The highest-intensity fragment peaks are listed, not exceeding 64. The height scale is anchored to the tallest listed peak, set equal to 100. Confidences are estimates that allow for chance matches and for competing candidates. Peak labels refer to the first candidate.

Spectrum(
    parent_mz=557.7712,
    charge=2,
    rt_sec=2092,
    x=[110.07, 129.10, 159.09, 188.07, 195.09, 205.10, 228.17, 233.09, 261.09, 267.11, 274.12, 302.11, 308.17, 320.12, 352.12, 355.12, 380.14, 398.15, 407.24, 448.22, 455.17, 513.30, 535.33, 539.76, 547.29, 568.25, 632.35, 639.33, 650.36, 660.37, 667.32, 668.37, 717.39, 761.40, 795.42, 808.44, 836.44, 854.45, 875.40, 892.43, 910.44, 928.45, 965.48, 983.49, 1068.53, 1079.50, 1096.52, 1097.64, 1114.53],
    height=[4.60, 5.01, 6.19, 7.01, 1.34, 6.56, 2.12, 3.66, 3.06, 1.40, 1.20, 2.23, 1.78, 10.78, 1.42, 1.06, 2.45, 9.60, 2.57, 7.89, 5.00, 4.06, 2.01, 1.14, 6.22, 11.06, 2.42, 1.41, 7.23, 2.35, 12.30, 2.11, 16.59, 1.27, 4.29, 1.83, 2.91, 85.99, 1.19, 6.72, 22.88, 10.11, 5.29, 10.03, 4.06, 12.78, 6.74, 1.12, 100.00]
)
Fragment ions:
- 205.10: y1
- 320.12: y2
- 448.22: y3
- 547.29: y4
- 660.37: y5
- 717.39: y6
- 854.45: y7
- 983.49: y8
- 261.09: b2
- 398.15: b3
- 455.17: b4
- 568.25: b5
- 667.32: b6
- 795.42: b7
- 910.44: b8
- 302.11: y2-H2O
- 836.44: y7-H2O
- 965.48: y8-H2O
- 380.14: b3-H2O
- 892.43: b8-H2O
- 233.09: a2
- 639.33: a6
- 1114.53: precursor
- 195.09: int. HG
- 228.17: int. VK
- 267.11: int. EH
- 308.17: int. HGI
- 407.24: int. HGIV
- 110.07: immonium H
- 159.09: immonium W
Proposed sequence: MEHGIVKDW
Reliability: 99%
Other possibilities: none found
Mods: none | Calculated monoisotopic mass: 1113.5277 Da | Precursor mass error: +0.1 ppm | Intensity explained: 83% | Bond coverage: 8 of 8 | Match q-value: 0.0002 | Source protein: Alpha-centractin (ACTR1A, P61163) | Protein's organism: Homo sapiens

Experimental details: The sample is from Homo sapiens. Recorded for this sample: strain: C8166; material: T cell line cells; treatment: HIV-1 IIIB infection; extract: HLA class I-bound peptides (W6/32 immunoprecipitation). There was no protease digestion in this experiment. Analysis was carried out on Orbitrap Fusion Lumos.